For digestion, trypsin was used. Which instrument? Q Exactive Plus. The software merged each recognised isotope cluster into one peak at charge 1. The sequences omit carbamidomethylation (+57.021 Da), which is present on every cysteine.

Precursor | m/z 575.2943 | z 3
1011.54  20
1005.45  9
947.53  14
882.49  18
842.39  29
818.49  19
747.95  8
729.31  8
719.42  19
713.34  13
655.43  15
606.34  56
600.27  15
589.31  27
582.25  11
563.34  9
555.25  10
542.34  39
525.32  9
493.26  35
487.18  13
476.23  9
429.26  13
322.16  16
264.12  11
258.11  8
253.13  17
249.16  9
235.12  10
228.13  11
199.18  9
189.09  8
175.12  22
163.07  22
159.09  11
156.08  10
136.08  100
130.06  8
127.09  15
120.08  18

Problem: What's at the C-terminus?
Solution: R = arginine.

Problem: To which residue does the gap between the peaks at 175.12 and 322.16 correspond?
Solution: The interval measures 147.04 and matches methionine (M) with oxidation, residue mass 147.04.

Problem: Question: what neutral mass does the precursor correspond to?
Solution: With 1.00728 as the proton mass, (m/z − 1.00728) × 3 = 1722.861 Da.

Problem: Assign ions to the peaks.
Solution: 136.08: Imm-Y | 606.34: y(4) | 542.34: y(4)-64 | 493.26: y(3) | 842.39: b(9) | 589.31: y(4)-17 | 175.12: y(1) | 1011.54: y(7) | 719.42: y(5) | 818.49: y(6)-64 | 882.49: y(6) | 322.16: y(2) | 600.27: b(7) | 655.43: y(5)-64 | 947.53: y(7)-64 | 429.26: y(3)-64 | 713.34: b(8) | 228.13: b(3) | 582.25: b(7)-18 | 476.23: y(3)-17 | 1005.45: b(10) | 258.11: int. GEA

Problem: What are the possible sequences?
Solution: IGGDGEAIEYLLK[Carbamyl]M[Oxidation]R (90%)